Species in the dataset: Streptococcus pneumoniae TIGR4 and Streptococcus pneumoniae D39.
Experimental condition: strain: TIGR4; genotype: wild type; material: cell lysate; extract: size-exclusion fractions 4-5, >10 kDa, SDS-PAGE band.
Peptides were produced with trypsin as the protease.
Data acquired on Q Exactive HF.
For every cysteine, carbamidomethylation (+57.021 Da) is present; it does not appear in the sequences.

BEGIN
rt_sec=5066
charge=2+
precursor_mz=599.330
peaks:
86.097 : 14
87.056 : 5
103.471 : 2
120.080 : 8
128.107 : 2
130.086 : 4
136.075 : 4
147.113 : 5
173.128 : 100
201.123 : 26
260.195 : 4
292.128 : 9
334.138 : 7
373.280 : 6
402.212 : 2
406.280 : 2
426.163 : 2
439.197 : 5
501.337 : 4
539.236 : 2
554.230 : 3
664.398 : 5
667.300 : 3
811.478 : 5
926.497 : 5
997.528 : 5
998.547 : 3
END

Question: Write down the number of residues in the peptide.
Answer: The peptide has 10 residues.

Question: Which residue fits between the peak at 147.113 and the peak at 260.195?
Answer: The spacing comes out at 113.082. That corresponds to leucine or isoleucine (L/I), residue mass 113.084.

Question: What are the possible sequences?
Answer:
  SLADFYQLLK | high

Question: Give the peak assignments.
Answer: {"86.097": "imm. L/I", "120.080": "imm. F", "130.086": "y1-17", "136.075": "imm. Y", "147.113": "y1", "173.128": "a2", "201.123": "b2", "260.195": "y2", "292.128": "internal YQ", "334.138": "internal ADF", "373.280": "y3", "426.163": "internal DFY", "439.197": "internal FYQ", "501.337": "y4", "664.398": "y5", "811.478": "y6", "926.497": "y7", "997.528": "y8"}

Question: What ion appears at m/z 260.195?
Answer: The peak at m/z 260.195 comes from y2, that is, the last 2 residues (LK), charge 1+.

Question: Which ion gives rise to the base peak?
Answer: What appears at m/z 173.128 is a2, namely the first 2 residues (SL), charge 1+, minus CO.

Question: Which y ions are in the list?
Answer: y1, y2, y3, y4, y5, y6, y7 and y8.